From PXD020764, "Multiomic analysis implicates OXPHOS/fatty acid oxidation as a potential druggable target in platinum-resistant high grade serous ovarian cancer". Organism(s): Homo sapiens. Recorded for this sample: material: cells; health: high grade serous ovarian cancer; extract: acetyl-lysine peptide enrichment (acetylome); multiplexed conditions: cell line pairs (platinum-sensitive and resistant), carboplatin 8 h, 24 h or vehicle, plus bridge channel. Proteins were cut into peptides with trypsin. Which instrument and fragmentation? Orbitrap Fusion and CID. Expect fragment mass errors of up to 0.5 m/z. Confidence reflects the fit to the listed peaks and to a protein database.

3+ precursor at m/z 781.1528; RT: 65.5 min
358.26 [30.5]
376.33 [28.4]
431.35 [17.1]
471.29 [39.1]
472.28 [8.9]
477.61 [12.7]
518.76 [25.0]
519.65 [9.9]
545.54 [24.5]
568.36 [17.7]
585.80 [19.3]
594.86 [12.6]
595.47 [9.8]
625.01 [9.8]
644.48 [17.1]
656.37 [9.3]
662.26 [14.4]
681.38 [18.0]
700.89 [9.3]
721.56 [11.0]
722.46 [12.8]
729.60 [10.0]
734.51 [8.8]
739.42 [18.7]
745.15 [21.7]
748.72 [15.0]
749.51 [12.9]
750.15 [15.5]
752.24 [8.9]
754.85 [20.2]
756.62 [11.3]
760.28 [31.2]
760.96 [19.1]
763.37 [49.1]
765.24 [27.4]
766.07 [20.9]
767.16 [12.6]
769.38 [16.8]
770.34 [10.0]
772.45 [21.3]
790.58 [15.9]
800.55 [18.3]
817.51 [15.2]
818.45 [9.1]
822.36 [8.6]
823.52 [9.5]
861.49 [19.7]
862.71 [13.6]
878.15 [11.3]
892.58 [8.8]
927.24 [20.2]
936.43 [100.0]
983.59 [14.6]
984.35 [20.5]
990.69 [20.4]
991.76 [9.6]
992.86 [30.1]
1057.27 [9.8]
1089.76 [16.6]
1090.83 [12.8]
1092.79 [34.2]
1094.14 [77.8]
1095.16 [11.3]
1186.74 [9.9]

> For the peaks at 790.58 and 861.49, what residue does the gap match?
The interval measures 70.91 and matches alanine (A), residue mass 71.04.

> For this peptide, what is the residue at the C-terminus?
K (lysine).

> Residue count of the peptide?
15 amino acid residues.

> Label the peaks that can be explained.
376.33: y1 | 790.58: y3 | 861.49: y4 | 431.35: y4++ | 990.69: y5 | 1089.76: y6 | 545.54: y6++ | 594.86: y7++ | 644.48: y8++ | 936.43: y13++ | 992.86: y14++ | 358.26: b1 | 471.29: b2 | 568.36: b3 | 983.59: b14++ or y14-H2O++ | 472.28: b2 isotope | 991.76: y5 isotope | 1090.83: y6 isotope

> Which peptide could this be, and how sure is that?
(tmt)-QLPSQK(ac)TVVVEAGK(tmt)K(tmt)
Conf.: 99%

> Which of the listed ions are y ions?
y1, y3, y4, y5, y6, y7, y8, y13 and y14.

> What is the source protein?
TOX high mobility group box family member 4 (TOX4, O94842), residues 194 to 208.

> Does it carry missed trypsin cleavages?
Missed cleavage count: 1; located after K14.

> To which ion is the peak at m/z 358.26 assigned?
m/z 358.26 represents b1, namely the first residue (Q), charge 1+.